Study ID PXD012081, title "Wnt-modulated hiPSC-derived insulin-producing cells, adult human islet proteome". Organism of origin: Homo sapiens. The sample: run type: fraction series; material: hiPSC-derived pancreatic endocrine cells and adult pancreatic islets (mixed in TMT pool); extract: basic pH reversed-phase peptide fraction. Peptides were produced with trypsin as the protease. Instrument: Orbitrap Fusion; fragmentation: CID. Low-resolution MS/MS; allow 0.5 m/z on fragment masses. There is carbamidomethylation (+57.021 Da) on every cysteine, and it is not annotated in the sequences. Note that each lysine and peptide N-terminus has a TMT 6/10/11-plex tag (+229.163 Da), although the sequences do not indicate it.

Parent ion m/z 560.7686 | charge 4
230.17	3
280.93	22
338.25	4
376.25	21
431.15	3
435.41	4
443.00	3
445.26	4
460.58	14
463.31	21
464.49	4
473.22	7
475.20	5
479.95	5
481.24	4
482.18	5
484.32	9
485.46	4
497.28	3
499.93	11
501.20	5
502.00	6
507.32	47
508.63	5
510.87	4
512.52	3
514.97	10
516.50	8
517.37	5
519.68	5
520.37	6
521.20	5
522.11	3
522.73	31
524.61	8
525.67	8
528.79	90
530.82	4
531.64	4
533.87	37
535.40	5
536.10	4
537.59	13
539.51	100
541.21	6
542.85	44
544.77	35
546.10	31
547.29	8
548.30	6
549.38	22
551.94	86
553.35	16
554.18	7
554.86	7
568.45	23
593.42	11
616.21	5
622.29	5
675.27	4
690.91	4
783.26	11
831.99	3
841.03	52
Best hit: SPASCHEHPM[Oxidation]ADDPSK (99%)
Precursor error: +2.2 ppm; Intensity explained: 26%; Cleavages seen: 8 of 15; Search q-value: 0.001; Source protein: Oxysterol-binding protein-related protein 10 (OSBPL10, Q9BXB5); Protein positions: 507-522; Organism: Homo sapiens; Order not fixed by the main ion series: S1-E7, P9-M10
Peak annotations:
230.17	3 "none"
280.93	22 "y3^2"
338.25	4 "none"
376.25	21 "y1"
431.15	3 "none"
435.41	4 "none"
443.00	3 "none"
445.26	4 "y2-18"
460.58	14 "b10^3"
463.31	21 "y2"
464.49	4 "y2 isotope"
473.22	7 "none"
475.20	5 "none"
479.95	5 "none"
481.24	4 "none"
482.18	5 "none"
484.32	9 "b11^3"
485.46	4 "none"
497.28	3 "none"
499.93	11 "b7^2"
501.20	5 "none"
502.00	6 "none"
507.32	47 "none"
508.63	5 "none"
510.87	4 "none"
512.52	3 "none"
514.97	10 "none"
516.50	8 "none"
517.37	5 "none"
519.68	5 "none"
520.37	6 "none"
521.20	5 "none"
522.11	3 "none"
522.73	31 "b12^3"
524.61	8 "none"
525.67	8 "none"
528.79	90 "none"
530.82	4 "none"
531.64	4 "none"
533.87	37 "none"
535.40	5 "none"
536.10	4 "none"
537.59	13 "none"
539.51	100 "none"
541.21	6 "none"
542.85	44 "none"
544.77	35 "none"
546.10	31 "none"
547.29	8 "none"
548.30	6 "none"
549.38	22 "none"
551.94	86 "none"
553.35	16 "y8^2"
554.18	7 "none"
554.86	7 "none"
568.45	23 "b8^2"
593.42	11 "b14^3"
616.21	5 "none"
622.29	5 "none"
675.27	4 "y4"
690.91	4 "none"
783.26	11 "b12^2"
831.99	3 "none"
841.03	52 "b13^2"